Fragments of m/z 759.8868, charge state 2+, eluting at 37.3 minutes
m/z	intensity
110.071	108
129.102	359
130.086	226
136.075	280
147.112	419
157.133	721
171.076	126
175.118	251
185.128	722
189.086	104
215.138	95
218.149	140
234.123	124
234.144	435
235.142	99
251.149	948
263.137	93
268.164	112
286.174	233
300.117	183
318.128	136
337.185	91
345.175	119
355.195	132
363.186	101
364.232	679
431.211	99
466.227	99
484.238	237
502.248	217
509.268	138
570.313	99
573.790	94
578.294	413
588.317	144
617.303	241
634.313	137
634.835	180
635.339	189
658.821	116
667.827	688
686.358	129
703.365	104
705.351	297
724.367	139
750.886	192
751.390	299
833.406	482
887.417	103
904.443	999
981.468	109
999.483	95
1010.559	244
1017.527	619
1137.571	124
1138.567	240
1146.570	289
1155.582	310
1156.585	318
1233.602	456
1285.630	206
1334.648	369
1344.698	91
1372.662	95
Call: ALTSELAQARDESK
Estimated confidence: fairly high, 90%
Modified residues: none
Formula: C62H107N19O25
Monoisotopic mass: 1517.7686 Da
Precursor error: -6.3 ppm
Bonds covered: 12 of 13
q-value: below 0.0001
From protein: Ezrin b (EZR, A0A671VIE1)
Position in protein: 605-618
Precursor neutral mass: 1517.759 Da
Peak annotations: 129.102 (y1-H2O); 130.086 (y1-NH3); 147.112 (y1); 157.133 (a2); 171.076 (int(TS-H2O)); 185.128 (b2); 189.086 (int(TS)); 215.138 (int(LT)); 234.144 (y2); 268.164 (b3-H2O); 286.174 (b3); 300.117 (int(TSE-H2O)); 318.128 (int(TSE)); 345.175 (y3-H2O); 355.195 (b4-H2O); 363.186 (y3); 431.211 (int(LTSE)); 484.238 (b5-H2O); 502.248 (b5); 509.268 (y9^2); 573.790 (y10^2); 617.303 (y11^2); 634.313 (y5); 658.821 (y12-H2O^2); 667.827 (y12^2); 705.351 (y6); 724.367 (y13^2); 750.886 (precursor-H2O^2); 751.390 (precursor-H2O^2 isotope); 833.406 (y7); 887.417 (y8-NH3); 904.443 (y8); 1017.527 (y9); 1146.570 (y10); 1156.585 (b11); 1233.602 (y11); 1285.630 (b12); 1334.648 (y12); 1372.662 (b13)

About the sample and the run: The sample was obtained from Sparus aurata. Proteins were digested with trypsin. Run on Q Exactive.